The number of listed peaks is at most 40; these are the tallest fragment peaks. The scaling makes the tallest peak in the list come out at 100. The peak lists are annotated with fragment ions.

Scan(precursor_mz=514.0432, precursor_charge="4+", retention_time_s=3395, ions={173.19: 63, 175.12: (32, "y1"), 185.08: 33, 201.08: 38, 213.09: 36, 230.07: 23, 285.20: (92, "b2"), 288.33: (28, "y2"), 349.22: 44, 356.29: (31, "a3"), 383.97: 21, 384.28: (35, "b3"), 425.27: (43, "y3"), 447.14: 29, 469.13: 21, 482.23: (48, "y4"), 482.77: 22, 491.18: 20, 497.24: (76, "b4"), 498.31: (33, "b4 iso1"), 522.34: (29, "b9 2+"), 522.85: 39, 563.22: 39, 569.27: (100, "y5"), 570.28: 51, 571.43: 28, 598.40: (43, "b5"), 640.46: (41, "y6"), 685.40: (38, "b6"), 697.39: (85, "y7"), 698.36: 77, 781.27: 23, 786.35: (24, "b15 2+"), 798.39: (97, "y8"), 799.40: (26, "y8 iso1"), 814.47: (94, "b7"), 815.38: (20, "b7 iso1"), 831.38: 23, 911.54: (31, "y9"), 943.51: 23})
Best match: RQVLTSEKTVLTGASGHLR
Reliability: 0.99
PTMs: none
Matched intensity: 62%
Bond coverage: 16 of 18
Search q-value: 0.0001

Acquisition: Species of origin: Mus musculus. Proteins were digested with trypsin. Fragment m/z values are accurate only to about 0.5.